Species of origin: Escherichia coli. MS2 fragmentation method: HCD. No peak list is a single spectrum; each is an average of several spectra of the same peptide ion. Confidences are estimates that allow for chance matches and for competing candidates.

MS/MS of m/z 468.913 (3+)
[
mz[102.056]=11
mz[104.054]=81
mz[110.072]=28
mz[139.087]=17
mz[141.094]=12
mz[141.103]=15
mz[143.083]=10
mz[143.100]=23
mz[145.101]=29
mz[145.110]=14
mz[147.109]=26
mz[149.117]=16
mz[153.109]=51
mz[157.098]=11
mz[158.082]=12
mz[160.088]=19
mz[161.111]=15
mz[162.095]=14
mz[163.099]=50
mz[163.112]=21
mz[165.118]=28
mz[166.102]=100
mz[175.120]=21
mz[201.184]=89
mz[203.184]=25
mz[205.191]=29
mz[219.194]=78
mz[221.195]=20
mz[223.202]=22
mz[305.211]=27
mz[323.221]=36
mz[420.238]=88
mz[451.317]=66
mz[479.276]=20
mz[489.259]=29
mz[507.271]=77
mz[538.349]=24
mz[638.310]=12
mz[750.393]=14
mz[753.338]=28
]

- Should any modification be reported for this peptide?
  Yes, the peptide is modified: an iTRAQ 8-plex tag on the N-terminus and an iTRAQ 8-plex tag on K7.

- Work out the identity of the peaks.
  [(420.24, "b1"), (104.05, "immonium M"), (507.27, "b2"), (451.32, "y1"), (489.26, "b2-H2O"), (753.34, "b4"), (305.21, "tag ion"), (538.35, "y2"), (479.28, "a2"), (750.39, "y4-NH3"), (638.31, "b3")]

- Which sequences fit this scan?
  (+304.21)-DSMDNSK(+304.21) (prob. 0.99)